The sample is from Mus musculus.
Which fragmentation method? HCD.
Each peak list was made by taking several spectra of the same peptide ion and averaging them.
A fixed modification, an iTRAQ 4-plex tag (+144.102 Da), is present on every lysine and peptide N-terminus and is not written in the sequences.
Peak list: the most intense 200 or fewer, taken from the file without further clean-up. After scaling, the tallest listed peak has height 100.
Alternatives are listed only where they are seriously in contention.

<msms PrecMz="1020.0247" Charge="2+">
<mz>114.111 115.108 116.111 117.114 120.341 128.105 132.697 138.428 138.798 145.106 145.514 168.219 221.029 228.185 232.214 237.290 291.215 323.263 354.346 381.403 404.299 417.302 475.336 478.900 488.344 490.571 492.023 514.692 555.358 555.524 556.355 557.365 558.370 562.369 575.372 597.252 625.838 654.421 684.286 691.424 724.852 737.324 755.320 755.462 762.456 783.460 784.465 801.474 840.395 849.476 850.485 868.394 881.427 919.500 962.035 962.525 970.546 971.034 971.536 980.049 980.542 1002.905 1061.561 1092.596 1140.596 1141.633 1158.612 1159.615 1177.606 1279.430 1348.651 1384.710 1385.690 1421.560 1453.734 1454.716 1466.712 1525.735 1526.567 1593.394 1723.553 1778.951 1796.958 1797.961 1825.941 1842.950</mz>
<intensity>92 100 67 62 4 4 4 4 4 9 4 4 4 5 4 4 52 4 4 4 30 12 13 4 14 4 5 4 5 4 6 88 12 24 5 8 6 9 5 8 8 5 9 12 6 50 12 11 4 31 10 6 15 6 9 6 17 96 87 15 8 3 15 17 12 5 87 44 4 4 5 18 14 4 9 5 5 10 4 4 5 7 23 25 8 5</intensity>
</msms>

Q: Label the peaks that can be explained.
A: y1 (291.215), y2 (404.299), y3 (475.336), y4 (562.369), y6 (762.456), y7 (849.476), y9 (1061.561), y10 (1158.612), y12 (1384.710), b1 (417.302), b2 (488.344), b10 (1348.651), y10-H2O (1140.596), y13-H3PO4 (1453.734), b3-H3PO4 (557.365), b4-H3PO4 (654.421), b5-H3PO4 (783.460), b8-H3PO4 (1092.596), b10-H3PO4++ (625.838), precursor-H3PO4++ (971.034), internal-PPDSAE (597.252), tag ion (145.106), reporter ion (114.111), reporter ion (115.108), reporter ion (116.111), reporter ion (117.114), b3-H3PO4 iso1 (558.370), b5-H3PO4 iso1 (784.465), y7 iso1 (850.485), precursor-H3PO4++ iso1 (971.536), y10 iso1 (1159.615), y13-H3PO4 iso1 (1454.716)

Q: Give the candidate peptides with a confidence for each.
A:
- KAS[+79.9663]PEPPDSAESALK | very strong

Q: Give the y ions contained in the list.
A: y1, y2, y3, y4, y6, y7, y9, y10 and y12.

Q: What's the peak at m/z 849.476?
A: The ion at m/z 849.476 is y7, corresponding to the last 7 residues (SAESALK), charge 1+.

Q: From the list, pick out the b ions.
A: b1, b2 and b10.

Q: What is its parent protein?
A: Probable E3 ubiquitin-protein ligase IRF2BPL (Irf2bpl, Q8K3X4), residues 524 to 538.